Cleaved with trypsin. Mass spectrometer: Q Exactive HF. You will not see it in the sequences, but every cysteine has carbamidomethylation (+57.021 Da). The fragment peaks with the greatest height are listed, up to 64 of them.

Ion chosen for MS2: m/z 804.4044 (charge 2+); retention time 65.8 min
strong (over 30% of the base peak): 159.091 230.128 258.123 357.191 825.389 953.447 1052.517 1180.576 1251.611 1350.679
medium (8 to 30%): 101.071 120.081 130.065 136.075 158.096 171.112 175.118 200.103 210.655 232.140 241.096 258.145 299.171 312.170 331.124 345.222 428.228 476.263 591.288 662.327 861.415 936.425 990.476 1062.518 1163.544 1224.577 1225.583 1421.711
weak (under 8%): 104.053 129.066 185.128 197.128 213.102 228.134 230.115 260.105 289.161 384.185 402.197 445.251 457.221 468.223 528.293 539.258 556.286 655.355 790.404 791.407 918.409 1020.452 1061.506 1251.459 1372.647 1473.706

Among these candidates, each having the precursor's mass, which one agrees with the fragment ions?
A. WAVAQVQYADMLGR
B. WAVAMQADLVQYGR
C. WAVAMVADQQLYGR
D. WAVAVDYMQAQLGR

It's A: WAVAQVQYADMLGR. A count of matched b and y ions gives 18 for A, 9 for B, 9 for C and 11 for D.

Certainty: very high, 99%
Assignments:
y1 175.118
y2 232.140
y3 345.222
y4 476.263
y5 591.288
y6 662.327
y7 825.389
y8 953.447
y9 1052.517
y10 1180.576
y11 1251.611
y12 1350.679
y13 1421.711
b2 258.123
b3 357.191
b4 428.228
b5 556.286
b6 655.355
y8-NH3 936.425
y8-H2O++ 468.223
y10-NH3 1163.544
b5-NH3 539.258
a2 230.128
a5 528.293
internal AV 171.112
internal AQ 200.103
internal QV 228.134
internal VAQ 299.171
immonium Q 101.071
immonium M 104.053
immonium Y 136.075
immonium W 159.091